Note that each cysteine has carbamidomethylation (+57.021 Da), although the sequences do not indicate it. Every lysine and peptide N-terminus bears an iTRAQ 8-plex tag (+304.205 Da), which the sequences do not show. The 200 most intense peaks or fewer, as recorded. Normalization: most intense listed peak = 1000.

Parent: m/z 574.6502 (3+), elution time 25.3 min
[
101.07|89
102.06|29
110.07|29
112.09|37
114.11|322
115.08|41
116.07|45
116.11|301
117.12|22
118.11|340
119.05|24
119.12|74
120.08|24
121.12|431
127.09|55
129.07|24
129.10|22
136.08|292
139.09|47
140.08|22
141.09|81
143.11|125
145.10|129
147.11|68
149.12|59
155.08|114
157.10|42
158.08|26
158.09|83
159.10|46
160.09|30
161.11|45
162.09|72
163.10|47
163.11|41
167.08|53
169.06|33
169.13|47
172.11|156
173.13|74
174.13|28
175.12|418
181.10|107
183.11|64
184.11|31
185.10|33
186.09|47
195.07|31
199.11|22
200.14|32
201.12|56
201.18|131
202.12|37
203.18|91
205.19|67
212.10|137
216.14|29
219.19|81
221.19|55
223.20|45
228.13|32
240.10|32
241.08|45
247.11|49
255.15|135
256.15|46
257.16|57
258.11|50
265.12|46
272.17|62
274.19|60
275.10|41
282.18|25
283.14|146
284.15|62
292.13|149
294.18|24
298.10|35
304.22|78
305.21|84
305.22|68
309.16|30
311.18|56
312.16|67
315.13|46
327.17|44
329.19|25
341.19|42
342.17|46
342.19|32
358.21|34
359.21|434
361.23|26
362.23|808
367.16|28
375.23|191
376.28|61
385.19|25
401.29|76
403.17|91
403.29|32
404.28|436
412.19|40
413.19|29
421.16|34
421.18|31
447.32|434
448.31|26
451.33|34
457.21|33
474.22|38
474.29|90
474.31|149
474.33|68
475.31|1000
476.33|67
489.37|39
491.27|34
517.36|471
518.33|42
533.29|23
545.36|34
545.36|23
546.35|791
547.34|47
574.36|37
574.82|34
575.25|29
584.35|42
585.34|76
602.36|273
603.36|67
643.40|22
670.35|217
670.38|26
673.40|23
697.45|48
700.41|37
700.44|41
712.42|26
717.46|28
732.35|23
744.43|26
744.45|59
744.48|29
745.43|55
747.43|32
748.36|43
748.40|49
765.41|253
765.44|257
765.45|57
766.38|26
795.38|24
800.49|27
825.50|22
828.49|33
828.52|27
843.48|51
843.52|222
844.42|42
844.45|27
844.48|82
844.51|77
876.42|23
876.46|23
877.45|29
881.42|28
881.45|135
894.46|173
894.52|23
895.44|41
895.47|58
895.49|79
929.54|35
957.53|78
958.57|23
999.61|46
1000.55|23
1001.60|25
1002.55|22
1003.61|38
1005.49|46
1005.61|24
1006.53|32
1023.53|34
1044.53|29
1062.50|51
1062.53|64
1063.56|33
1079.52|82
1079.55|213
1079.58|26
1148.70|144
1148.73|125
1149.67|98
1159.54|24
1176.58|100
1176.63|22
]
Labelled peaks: 475.31: b2, 362.23: b1, 546.35: b3, 447.32: a2, 121.12: reporter, 175.12: y1, 118.11: reporter, 114.11: reporter, 116.11: reporter, 136.08: Y immonium, 602.36: y5, 765.44: y6, 1079.55: y9, 375.23: y3, 894.46: y7, 292.13: int YQ, 474.31: y4, 283.14: int PGQ, 155.08: int PG, 1176.58: y10, 101.07: Q immonium, 158.09: y1-NH3, 957.53: b7, 585.34: y5-NH3, 119.12: reporter, 173.13: int VT-CO, 603.36: y5 iso1, 1062.53: y9-NH3, 274.19: y2, 895.47: y7 iso1, 257.16: y2-NH3, 201.12: int VT, 127.09: int PG-CO, 748.40: y6-NH3, 186.09: int GQ, 315.13: int GQE, 1005.49: y8-NH3, 584.35: y5-H2O, 700.44: b5, 112.09: R-NH3 immonium, 358.21: y3-NH3, 828.49: b6, 200.14: int QV-CO, 228.13: int QV, 102.06: E immonium, 877.45: y7-NH3, 800.49: a6, 876.46: y7-H2O, 643.40: b4, 117.12: reporter
Peptide matches:
1) GLAPGQEYQVTVR 0.99
PTMs: only the fixed ones
Chemical formula: C69[13C]7H124N21[15N]O23
Precursor mass error: -7.4 ppm
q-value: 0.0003
Protein's organism: Felis catus
Measured neutral mass: 1720.929 Da
Stretches of unproven order: none

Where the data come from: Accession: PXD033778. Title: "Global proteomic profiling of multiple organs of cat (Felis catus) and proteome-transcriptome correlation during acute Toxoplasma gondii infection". Species sampled: Felis catus. Recorded for this sample: time: 7 days post-infection. Digestion was done with trypsin. The spectra were recorded on TripleTOF 5600.